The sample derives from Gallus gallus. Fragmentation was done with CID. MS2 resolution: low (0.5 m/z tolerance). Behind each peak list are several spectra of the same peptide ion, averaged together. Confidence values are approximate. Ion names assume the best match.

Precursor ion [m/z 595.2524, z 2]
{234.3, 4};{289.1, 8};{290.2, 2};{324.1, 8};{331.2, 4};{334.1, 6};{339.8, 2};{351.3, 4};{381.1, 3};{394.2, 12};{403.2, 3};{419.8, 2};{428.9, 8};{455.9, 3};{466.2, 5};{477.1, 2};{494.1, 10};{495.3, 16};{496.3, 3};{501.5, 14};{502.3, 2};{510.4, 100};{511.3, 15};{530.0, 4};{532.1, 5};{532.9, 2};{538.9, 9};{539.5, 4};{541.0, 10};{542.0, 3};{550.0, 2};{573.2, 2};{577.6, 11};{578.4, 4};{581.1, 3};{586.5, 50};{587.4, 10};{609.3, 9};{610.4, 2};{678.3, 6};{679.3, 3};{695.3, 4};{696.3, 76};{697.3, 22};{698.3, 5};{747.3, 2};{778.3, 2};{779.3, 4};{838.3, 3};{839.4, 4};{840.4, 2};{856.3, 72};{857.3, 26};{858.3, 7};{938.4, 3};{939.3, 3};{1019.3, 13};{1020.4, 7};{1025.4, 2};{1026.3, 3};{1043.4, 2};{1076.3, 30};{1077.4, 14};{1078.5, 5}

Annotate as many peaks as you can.
y8 2+ = 510.4, y6 = 696.3, y7 = 856.3, precursor-H2O 2+ = 586.5, y9 = 1076.3, y7 isotope = 857.3, y6 isotope = 697.3, y4 = 495.3, y9 isotope = 1077.4, y8 = 1019.3, y3 = 394.2, b4 = 494.1, y5 = 609.3, y9 2+ = 538.9, y7 2+ = 428.9, y8 isotope = 1020.4, b3 = 334.1, a4 = 466.2, y2 = 234.3, b7-NH3 = 779.3, b6 = 695.3, b8-NH3 = 939.3, y7-H2O = 838.3, y4 isotope = 496.3, b9-NH3 = 1026.3, b5 = 581.1, b8-H2O = 938.4, y5 isotope = 610.4, b7-H2O = 778.3, b9 = 1043.4, b9-H2O = 1025.4

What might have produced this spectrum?
IGYC[Carbamidomethyl]SNTC[Carbamidomethyl]SK - 99%

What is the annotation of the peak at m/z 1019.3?
It is y8 at m/z 1019.3: the last 8 residues (YCSNTCSK), charge 1+.